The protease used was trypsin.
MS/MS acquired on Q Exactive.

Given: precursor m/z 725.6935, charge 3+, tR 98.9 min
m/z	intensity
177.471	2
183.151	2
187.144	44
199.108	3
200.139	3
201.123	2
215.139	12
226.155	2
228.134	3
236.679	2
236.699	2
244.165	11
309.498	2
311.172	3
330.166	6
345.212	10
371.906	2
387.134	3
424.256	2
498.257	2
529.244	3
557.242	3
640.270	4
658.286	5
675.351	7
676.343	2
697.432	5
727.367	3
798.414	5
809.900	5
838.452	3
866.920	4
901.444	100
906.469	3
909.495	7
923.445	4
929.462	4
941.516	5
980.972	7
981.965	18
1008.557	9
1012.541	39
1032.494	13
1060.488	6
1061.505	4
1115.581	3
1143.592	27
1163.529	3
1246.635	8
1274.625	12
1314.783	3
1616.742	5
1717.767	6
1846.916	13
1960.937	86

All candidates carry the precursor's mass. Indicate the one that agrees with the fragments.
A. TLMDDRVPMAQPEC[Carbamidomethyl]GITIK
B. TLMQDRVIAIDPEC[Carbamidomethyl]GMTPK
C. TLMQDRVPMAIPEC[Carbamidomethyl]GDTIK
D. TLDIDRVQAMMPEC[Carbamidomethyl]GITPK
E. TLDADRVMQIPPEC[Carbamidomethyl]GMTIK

Answer: D

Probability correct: 0.99
Assignments: y8 901.444; y17 1960.937; a2 187.144; b9 1012.541; b10 1143.592; y9 1032.494; b11 1274.625; b2 215.139; y2 244.165; y3 345.212; a11 1246.635; y6 675.351; y17^2 980.972; b3 330.166; b15 1717.767; PEC[Carbamidomethyl]GIT internal 658.286; b8 941.516; y15^2 866.920; y16^2 923.445; VQ internal 228.134; y10 1163.529; VQ-28 internal 200.139; PEC[Carbamidomethyl] internal 387.134; PEC[Carbamidomethyl]GI internal 557.242; TP internal 199.108; b9-17^2 498.257; y2-18 226.155